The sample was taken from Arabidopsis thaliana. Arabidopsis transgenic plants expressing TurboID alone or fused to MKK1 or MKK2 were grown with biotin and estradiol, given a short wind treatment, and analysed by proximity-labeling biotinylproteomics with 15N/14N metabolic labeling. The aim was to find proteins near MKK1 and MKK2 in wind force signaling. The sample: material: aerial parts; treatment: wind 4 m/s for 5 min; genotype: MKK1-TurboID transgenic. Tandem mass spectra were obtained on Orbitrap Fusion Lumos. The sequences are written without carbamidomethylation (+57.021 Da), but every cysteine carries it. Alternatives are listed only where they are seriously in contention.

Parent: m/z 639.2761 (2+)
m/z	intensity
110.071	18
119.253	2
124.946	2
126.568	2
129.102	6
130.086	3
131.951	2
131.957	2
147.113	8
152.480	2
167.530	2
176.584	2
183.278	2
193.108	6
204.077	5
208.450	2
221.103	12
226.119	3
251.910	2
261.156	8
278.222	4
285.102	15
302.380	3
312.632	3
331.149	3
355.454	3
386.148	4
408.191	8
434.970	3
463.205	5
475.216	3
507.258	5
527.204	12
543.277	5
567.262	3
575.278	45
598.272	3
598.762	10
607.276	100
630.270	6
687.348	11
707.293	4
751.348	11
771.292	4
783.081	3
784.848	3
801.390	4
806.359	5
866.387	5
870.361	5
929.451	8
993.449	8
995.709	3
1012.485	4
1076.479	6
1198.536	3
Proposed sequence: HM[+15.9949]QNPM[+15.9949]VM[+15.9949]NK - very strong, 99%
PTMs: oxidation on M2, oxidation on M6 and oxidation on M8
Elemental formula: C50H84N16O17S3
Calculated mass: 1276.5362 Da
Precursor mass error: +1.1 ppm
Intensity explained: 66%
Bond coverage: 7 of 9
Protein: Hsp70-Hsp90 organizing protein 1 (HOP1, Q9LNB6)
Position in protein: 550-559
Order not fixed by the main ion series: H1-M2, Q3-N4
Fragment matches: 110.071 imm(H) | 129.102 y1-H2O | 130.086 y1-NH3 | 147.113 y1 | 221.103 b2-CH4SO | 261.156 y2 | 285.102 b2 | 312.632 b5++ | 386.148 b6++ | 408.191 y3 | 463.205 b4-CH4SO | 507.258 y4 | 527.204 b4 | 607.276 precursor-CH4SO++ | 630.270 precursor-H2O++ | 687.348 y6-CH4SO | 707.293 b6-CH4SO | 751.348 y6 | 771.292 b6 | 801.390 y7-CH4SO | 806.359 b7-CH4SO | 870.361 b7 | 929.451 y8-CH4SO | 993.449 y8 | 1076.479 y9-CH4SO